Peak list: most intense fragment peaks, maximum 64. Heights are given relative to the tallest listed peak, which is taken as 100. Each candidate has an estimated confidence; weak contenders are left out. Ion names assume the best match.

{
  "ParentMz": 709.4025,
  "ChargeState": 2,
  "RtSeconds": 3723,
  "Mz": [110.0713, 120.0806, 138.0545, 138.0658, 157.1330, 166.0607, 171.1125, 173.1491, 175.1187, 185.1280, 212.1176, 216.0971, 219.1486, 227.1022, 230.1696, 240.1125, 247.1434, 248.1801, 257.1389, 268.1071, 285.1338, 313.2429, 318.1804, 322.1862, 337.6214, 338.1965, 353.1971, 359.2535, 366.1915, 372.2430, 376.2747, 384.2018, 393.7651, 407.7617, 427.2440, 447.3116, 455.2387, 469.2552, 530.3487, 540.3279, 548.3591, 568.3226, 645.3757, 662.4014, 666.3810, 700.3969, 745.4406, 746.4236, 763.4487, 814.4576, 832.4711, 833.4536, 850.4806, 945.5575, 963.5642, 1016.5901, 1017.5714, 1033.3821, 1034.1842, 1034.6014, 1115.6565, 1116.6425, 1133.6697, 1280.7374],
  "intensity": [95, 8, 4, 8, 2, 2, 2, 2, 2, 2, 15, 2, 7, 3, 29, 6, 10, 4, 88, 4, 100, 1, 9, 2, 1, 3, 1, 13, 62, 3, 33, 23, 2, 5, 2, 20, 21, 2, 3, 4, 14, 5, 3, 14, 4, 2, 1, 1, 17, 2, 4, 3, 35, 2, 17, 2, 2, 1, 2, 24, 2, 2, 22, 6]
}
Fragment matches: 110.0713 is immonium H, 120.0806 is immonium F, 157.1330 is int(AL-CO), 171.1125 is int(VA), 185.1280 is int(AL), 216.0971 is int(TN), 219.1486 is int(FV-CO), 230.1696 is intact tag, 247.1434 is int(FV), 257.1389 is a2, 285.1338 is b2, 318.1804 is int(FVA), 366.1915 is b3-H2O, 376.2747 is y1, 384.2018 is b3, 427.2440 is a4, 447.3116 is y2, 455.2387 is b4, 530.3487 is y3-H2O, 540.3279 is a5, 548.3591 is y3, 568.3226 is b5, 645.3757 is y4-NH3, 662.4014 is y4, 700.3969 is p-H2O++, 745.4406 is y5-H2O, 746.4236 is y5-NH3, 763.4487 is y5, 832.4711 is y6-H2O, 833.4536 is y6-NH3, 850.4806 is y6, 945.5575 is y7-H2O, 963.5642 is y7, 1016.5901 is y8-H2O, 1017.5714 is y8-NH3, 1034.6014 is y8, 1115.6565 is y9-H2O, 1116.6425 is y9-NH3, 1133.6697 is y9, 1280.7374 is y10
Call: HFVALSTNTAK[TMT6plex]
Confidence: high, 99%
Lower-ranked matches: none in contention
Modified residues: a TMT 6/10/11-plex tag on K11 | Formula: C61[13C]4H105N16[15N]O18 | Calculated monoisotopic mass: 1416.7928 Da | Error: -1.7 ppm | Matched intensity: 88% | Backbone bonds with an ion: 10 of 10 | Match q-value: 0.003 | Observed mass: 1416.790 Da

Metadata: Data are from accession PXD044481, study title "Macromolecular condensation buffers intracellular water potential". The biological source of the sample is Mus musculus. Experimental condition: material: primary lung fibroblasts; tmt channels: control, hypoosmotic, hyperosmotic, low temperature, high temperature (duplicates) mixed in one run. Protease for the digest: trypsin. The measurements used Q Exactive as the mass spectrometer and HCD for fragmentation.